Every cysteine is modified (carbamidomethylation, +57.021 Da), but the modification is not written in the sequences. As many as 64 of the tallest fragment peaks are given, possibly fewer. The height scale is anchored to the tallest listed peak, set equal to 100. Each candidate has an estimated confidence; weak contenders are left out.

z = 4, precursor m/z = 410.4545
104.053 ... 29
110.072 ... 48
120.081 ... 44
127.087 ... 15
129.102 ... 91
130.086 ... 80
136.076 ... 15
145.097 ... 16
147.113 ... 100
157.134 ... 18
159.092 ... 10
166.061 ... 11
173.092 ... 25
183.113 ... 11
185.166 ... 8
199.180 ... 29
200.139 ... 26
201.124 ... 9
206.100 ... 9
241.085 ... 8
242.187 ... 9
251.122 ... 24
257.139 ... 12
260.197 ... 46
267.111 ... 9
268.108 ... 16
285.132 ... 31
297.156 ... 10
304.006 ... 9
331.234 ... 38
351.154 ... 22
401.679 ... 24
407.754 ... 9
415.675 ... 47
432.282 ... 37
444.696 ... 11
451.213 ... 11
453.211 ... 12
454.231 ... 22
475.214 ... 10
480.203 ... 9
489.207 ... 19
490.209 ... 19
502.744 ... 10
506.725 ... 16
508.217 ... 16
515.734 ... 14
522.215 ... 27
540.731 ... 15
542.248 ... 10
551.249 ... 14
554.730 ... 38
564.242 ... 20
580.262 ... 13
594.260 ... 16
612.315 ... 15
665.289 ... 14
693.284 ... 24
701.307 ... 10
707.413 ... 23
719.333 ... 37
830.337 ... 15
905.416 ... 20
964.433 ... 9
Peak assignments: [(104.053, "immonium M"), (110.072, "immonium H"), (120.081, "immonium F"), (129.102, "y1-H2O"), (130.086, "y1-NH3"), (136.076, "immonium Y"), (147.113, "y1"), (242.187, "y2-H2O"), (251.122, "a2"), (260.197, "y2"), (331.234, "y3"), (432.282, "y4"), (454.231, "y11 3+"), (490.209, "b7 2+"), (554.730, "b8 2+"), (564.242, "EYRD internal"), (612.315, "y10 2+")]
Proposed sequence: MFHEYRDEVTALK
How sure: almost certain
PTMs: none | Bond coverage: 8 of 12 | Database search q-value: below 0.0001 | Protein: DUF465 domain-containing protein (HCBAA847_2110, A0AAI8QHS5) | Residues: 1-13 | Measured neutral mass: 1637.789 Da | Stretches of unproven order: M1-F2, E4-D7

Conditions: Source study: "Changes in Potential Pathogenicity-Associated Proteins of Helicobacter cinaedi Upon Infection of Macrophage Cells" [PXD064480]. Species of origin: Helicobacter cinaedi CCUG 18818 = ATCC BAA-847. Sample conditions: strain: ATCC BAA-847. The proteins underwent trypsin digestion. Source instrument: Q Exactive HF.